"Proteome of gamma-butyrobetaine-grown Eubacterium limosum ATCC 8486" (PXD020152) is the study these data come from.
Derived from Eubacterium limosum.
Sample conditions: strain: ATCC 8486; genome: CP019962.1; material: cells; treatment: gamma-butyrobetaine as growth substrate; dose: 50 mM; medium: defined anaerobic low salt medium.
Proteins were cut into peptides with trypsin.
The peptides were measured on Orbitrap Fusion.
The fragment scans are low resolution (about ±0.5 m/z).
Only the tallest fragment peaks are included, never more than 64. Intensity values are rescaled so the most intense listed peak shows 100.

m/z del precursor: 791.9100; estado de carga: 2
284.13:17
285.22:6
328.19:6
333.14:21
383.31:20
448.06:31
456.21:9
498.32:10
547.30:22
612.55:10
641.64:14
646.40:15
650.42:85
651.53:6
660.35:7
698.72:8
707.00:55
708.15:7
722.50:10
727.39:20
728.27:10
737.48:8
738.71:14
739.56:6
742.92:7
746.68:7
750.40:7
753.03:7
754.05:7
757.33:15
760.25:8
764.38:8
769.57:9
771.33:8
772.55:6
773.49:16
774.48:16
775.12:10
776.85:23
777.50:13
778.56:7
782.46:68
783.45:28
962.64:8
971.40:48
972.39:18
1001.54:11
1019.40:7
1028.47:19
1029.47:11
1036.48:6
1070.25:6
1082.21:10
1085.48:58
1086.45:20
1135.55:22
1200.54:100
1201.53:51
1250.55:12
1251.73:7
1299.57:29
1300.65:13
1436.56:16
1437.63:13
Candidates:
1) GIIVN[+0.9840]GGPNNVVDGEK, confident
Precursor error: +3.5 ppm
Cleavages seen: 12 of 15
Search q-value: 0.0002
Measured neutral mass: 1581.805 Da
Order taken from the database: G1-I2, P8-N9, G14-E15
Peaks accounted for:
284.13 → b3
333.14 → y3
383.31 → b4
448.06 → y4
498.32 → b5
547.30 → y5
646.40 → y6
650.42 → y13 2+
707.00 → y14 2+
760.25 → y7
782.46 → parent-H2O 2+
971.40 → y9
972.39 → y9 iso1
1019.40 → b11-NH3
1028.47 → y10
1029.47 → y10 iso1
1036.48 → b11
1085.48 → y11
1086.45 → y11 iso1
1135.55 → b12
1200.54 → y12
1201.53 → y12 iso1
1250.55 → b13
1251.73 → b13 iso1
1299.57 → y13
1300.65 → y13 iso1
1436.56 → b15
1437.63 → b15 iso1